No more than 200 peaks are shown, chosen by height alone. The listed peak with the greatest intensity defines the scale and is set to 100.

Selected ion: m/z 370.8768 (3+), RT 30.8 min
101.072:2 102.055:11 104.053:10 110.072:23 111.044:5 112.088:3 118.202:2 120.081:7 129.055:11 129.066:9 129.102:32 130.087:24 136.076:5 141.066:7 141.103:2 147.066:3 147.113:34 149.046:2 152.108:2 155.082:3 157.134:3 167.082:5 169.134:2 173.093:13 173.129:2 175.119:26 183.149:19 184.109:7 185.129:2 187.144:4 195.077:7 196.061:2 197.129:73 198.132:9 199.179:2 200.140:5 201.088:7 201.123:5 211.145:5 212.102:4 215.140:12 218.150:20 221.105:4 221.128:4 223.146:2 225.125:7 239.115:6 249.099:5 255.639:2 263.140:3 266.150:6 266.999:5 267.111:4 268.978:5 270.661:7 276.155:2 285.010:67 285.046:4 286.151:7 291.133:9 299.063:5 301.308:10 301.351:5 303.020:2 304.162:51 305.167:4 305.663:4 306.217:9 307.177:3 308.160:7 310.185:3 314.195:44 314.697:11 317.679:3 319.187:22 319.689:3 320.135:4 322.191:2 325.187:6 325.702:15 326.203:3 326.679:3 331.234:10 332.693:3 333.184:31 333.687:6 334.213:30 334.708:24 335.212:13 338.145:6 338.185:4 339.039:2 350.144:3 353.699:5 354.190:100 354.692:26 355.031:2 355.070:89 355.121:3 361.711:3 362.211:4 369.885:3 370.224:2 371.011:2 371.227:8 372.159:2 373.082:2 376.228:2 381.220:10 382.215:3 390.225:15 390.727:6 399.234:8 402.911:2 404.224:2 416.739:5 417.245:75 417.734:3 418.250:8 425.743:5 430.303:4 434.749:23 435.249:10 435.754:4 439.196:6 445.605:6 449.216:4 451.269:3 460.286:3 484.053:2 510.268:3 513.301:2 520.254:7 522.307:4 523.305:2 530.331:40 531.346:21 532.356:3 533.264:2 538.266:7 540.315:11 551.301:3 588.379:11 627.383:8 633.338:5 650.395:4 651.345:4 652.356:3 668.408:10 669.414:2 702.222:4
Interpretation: ELAEHTVIAK
Match confidence: 99%
Alternative assignments: nothing close
PTMs: none
Formula: C49H83N13O16
Theoretical neutral mass: 1109.6081 Da
Intensity explained: 24%
Bonds covered: 7 of 9
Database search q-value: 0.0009
Source protein: Threonine--tRNA ligase 2, cytoplasmic (Tars3, Q8BLY2)
Protein positions: 179-188
Fragment annotation: 102.055 a1, 110.072 immonium H, 129.102 y1-H2O, 130.087 y1-NH3, 147.113 y1, 200.140 y2-H2O, 201.123 y2-NH3, 215.140 a2, 218.150 y2, 225.125 b2-H2O, 320.135 internal-AEH-H2O, 325.702 y6-H2O^2, 326.203 y6-H2O^2 isotope, 331.234 y3, 334.708 y6^2, 335.212 y6^2 isotope, 338.145 internal-AEH, 338.185 internal-HTV, 390.225 y7-H2O^2, 390.727 y7-H2O^2 isotope, 425.743 y8-H2O^2, 430.303 y4, 434.749 y8^2, 435.249 y8^2 isotope, 435.754 y8^2 2nd isotope, 439.196 internal-AEHT, 451.269 internal-HTVI, 531.346 y5, 650.395 y6-H2O, 668.408 y6, 669.414 y6 isotope

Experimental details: Organism(s): Mus musculus. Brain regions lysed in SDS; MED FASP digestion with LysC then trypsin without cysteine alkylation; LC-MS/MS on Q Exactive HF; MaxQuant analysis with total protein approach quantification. The sample: strain: C57BL/10J; extract: SDS lysate, MED FASP LysC and trypsin digest. Proteolysis was carried out with trypsin. Instrument: Q Exactive HF (fragmentation by HCD).